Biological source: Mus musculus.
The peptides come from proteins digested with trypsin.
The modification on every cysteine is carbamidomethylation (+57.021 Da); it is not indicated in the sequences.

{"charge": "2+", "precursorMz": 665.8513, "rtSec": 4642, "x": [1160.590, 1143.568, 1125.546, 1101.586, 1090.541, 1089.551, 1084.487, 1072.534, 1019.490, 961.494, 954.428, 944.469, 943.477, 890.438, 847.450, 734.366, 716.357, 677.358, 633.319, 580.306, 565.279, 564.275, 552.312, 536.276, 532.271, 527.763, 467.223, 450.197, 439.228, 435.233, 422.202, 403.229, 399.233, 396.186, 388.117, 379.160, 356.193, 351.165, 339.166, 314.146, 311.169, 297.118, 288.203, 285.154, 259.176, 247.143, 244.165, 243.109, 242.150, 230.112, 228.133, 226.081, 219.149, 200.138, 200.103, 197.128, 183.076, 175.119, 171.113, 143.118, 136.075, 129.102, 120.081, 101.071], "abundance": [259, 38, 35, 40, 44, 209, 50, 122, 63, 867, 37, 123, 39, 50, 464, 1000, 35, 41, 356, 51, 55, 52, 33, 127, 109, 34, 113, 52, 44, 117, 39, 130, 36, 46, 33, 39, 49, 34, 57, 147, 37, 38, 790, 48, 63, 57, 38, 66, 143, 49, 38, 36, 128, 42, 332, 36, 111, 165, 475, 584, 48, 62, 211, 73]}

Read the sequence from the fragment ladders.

Precursor at m/z 665.8513 and 2+, hence neutral mass 1329.688 Da.

In the y series, reading runs from the C-terminus and begins at water plus a proton (19.018):
y1 175.119: +156.101 = R
y2 288.203: +113.084 = L/I
y3 403.229: +115.026 = D
y4 532.271: +129.042 = E
y5 633.319: +101.048 = T
y6 734.366: +101.047 = T
y7 847.450: +113.084 = L/I
y8 961.494: +114.044 = N
y9 1089.551: +128.057 = Q
y10 1160.590: +71.039 = A
Whole peptide (MH+) minus the last y ion: 170.11 = tentatively A + V, or G + L/I, order unknown

The b series is read from the N-terminus and starts from a proton (1.007):
b2 171.113: +170.106 = tentatively A + V, or G + L/I, order unknown
b3 242.150: +71.037 = A

What the steps support is {170.106}AQNLTTEDLR; they leave the rest open. Each L may be isoleucine.

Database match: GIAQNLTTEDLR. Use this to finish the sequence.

GI weighs 170.106, for the gap of 170.106.
Whole peptide: calculated 1329.689 Da, measured 1329.688.

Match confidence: near certain, 99%
Annotation: [(101.071, "immonium Q"), (143.118, "a2"), (171.113, "b2"), (175.119, "y1"), (200.103, "int. AQ"), (200.138, "int. NL-CO"), (228.133, "int. NL"), (242.150, "b3"), (243.109, "int. QN"), (288.203, "y2"), (314.146, "int. AQN"), (356.193, "int. QNL"), (403.229, "y3"), (467.223, "b5-NH3"), (532.271, "y4"), (536.276, "y9-H2O 2+"), (580.306, "b6-NH3"), (633.319, "y5"), (716.357, "y6-H2O"), (734.366, "y6"), (847.450, "y7"), (943.477, "y8-H2O"), (944.469, "y8-NH3"), (961.494, "y8"), (1072.534, "y9-NH3"), (1089.551, "y9"), (1143.568, "y10-NH3"), (1160.590, "y10")]